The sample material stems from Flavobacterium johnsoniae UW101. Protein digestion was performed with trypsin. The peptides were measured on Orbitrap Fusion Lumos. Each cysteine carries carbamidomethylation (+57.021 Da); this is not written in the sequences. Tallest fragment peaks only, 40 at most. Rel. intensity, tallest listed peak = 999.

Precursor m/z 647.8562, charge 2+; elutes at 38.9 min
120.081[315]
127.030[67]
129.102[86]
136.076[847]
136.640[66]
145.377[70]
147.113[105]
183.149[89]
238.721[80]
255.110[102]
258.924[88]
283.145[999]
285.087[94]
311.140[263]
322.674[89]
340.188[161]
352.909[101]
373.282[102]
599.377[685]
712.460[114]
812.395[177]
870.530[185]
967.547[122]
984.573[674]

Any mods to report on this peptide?
No, nothing to report.

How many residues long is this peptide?
The peptide is 11 residues long.

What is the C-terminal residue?
Lysine, written K.

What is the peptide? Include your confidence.
1) YFNGTIPELIK (very high, 99%)

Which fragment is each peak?
120.081 → Imm-F
129.102 → y1-H2O+
136.076 → Imm-Y
147.113 → y1+
283.145 → a2+
311.140 → b2+
340.188 → int. IPE
373.282 → y3+
599.377 → y5+
712.460 → y6+
870.530 → y8+
967.547 → y9-NH3+
984.573 → y9+

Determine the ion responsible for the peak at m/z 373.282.
The ion at m/z 373.282 is y3+, corresponding to the last 3 residues (LIK), charge 1+.